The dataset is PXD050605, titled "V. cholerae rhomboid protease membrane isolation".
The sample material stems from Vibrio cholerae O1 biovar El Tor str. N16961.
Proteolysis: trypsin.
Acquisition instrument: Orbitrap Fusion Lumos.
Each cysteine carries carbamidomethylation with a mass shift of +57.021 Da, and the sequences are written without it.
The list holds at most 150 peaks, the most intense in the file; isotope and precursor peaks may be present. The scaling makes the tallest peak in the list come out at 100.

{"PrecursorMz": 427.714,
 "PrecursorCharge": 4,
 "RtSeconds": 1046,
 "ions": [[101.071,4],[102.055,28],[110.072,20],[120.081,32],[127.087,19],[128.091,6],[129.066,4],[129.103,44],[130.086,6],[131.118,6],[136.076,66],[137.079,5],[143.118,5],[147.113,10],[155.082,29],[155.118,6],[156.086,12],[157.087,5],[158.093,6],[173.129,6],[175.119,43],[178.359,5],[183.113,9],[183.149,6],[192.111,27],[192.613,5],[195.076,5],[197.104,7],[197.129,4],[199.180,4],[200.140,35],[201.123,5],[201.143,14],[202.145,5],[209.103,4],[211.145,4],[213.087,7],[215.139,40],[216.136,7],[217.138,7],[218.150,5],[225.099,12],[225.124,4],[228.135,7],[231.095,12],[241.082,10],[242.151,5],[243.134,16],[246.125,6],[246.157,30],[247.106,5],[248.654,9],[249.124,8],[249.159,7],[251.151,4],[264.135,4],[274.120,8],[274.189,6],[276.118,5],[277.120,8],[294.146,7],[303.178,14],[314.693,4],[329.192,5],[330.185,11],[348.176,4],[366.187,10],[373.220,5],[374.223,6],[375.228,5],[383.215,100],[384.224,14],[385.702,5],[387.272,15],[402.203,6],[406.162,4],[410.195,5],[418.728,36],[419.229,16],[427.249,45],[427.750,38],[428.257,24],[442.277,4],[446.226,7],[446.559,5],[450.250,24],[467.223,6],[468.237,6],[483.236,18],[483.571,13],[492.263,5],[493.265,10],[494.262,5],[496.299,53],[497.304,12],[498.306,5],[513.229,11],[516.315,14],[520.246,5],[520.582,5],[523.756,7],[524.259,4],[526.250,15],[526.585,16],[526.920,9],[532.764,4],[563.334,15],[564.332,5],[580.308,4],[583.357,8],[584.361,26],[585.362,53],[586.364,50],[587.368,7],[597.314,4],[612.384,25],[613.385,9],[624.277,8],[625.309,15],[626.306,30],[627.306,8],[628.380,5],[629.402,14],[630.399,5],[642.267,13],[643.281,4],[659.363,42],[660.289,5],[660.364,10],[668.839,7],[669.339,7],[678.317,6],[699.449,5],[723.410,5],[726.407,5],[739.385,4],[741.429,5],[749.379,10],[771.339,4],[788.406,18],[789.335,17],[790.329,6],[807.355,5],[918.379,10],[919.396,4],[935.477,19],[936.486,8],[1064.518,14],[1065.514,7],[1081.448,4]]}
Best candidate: LEEGSKEFEYLHAR, high
Elemental formula: C76H114N20O25
Theoretical neutral mass: 1706.8264 Da
Bonds covered: 10 of 13
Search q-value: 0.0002
Protein: Pyruvate dehydrogenase E1 component (VC_2414, Q9KPF4)
Organism: Vibrio cholerae
Annotated peaks: imm. E 102.055; imm. H 110.072; imm. F 120.081; imm. Y 136.076; imm. Y isotope 137.079; y1-NH3+ 158.093; y1+ 175.119; y3++ 192.111; y3++ isotope 192.613; int(HA) 209.103; a2+ 215.139; int(SK) 216.136; b2-H2O+ 225.124; b2+ 243.134; y2+ 246.157; y4++ 248.654; int(EF-CO) 249.124; int(LH) 251.151; int(EF) 277.120; y5++ 330.185; y3-NH3+ 366.187; y3+ 383.215; y6-H2O++ 385.702; int(EFE) 406.162; y11+++ 446.226; y11+++ isotope 446.559; y7++ 468.237; y4+ 496.299; y4+ isotope 497.304; y4+ 2nd isotope 498.306; y8-H2O++ 523.756; y8-H2O++ isotope 524.259; y8++ 532.764; y5+ 659.363; y5+ isotope 660.364; y11++ 668.839; y11++ isotope 669.339; y6+ 788.406; y7+ 935.477; y7+ isotope 936.486; y8+ 1064.518; y8+ isotope 1065.514